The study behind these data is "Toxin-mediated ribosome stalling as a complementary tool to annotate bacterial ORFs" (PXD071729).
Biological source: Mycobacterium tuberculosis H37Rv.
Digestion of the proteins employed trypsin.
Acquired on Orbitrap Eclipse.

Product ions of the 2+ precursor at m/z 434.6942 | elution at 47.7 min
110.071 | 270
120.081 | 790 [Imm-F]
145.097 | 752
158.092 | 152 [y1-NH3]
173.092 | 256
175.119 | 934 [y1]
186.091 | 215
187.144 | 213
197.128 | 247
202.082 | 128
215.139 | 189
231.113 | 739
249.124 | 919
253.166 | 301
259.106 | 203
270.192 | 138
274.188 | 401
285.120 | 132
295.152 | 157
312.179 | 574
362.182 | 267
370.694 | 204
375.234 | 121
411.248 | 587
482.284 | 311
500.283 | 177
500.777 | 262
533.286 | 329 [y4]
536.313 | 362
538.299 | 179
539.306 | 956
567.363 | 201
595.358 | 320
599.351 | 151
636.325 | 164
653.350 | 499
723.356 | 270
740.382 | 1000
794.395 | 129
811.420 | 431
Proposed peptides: {"M[+15.9949]GMPFNR": "45%", "MGM[+15.9949]PFNR": "40%"}
Protein: Succinate dehydrogenase flavoprotein subunit (sdhA, O53370)
Residues: 100-106
Likely co-fragmented peptide: EFLTASNGAVHR, charge 3, m/z 434.56; its peaks: y2 312.179, y3 411.248, y4 482.284, y5 539.306, y6 653.350, y7 740.382, y8 811.420